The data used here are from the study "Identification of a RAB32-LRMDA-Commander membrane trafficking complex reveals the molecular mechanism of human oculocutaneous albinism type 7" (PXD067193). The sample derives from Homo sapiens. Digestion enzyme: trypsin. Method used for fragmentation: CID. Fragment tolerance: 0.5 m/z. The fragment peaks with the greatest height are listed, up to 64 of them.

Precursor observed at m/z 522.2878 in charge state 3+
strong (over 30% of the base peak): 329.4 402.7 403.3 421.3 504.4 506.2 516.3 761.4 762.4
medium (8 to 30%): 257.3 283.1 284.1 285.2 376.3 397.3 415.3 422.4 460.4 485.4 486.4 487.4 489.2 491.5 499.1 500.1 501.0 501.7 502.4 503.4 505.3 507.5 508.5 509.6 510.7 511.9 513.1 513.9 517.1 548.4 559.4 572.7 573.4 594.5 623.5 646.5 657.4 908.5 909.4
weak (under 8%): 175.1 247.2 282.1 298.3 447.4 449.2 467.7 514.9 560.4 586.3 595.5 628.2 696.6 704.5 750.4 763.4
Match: [TMT6plex]-MVVSDFHVFVR [highly likely]
PTMs: a TMT 6/10/11-plex tag on the N-terminus
Chemical formula: C70[13C]4H114N17[15N]O17S
Intensity explained: 41%
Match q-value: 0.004
Organism: Homo sapiens
Interpreted peaks: 761.4 [b5], 402.7 [y6++], 516.3 [p-H2O+++], 421.3 [y3], 762.4 [b5 isotope], 329.4 [y5++], 908.5 [b6], 559.4 [b3], 909.4 [b6 isotope], 657.4 [y5], 460.4 [y7++ or b2], 422.4 [y3 isotope], 646.5 [b4 or b9++], 560.4 [b3 isotope], 175.1 [y1]